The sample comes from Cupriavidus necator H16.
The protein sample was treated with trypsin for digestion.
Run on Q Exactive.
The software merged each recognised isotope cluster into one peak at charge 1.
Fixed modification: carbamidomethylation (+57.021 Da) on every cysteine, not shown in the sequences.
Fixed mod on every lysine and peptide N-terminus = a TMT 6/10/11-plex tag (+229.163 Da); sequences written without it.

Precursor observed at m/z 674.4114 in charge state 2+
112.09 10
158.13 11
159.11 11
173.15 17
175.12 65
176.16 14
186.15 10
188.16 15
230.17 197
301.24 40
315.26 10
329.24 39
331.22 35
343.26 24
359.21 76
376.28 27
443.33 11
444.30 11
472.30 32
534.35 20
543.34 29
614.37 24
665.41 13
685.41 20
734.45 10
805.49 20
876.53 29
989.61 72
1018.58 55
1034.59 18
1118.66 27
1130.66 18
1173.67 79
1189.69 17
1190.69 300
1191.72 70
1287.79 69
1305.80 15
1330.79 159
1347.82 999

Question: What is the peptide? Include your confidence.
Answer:
1) ELAAAMKR [99%]

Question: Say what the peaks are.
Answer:
175.12 → y1
734.45 → y4
805.49 → y5
876.53 → y6
989.61 → y7
359.21 → b1
472.30 → b2
543.34 → b3
614.37 → b4
685.41 → b5
331.22 → a1
444.30 → a2
665.41 → parent-18^2
1347.82 → parent
112.09 → imm. R-17
230.17 → tag ion

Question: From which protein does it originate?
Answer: Lysozyme C (LYZ, P00698, Gallus gallus), residues 25 to 32.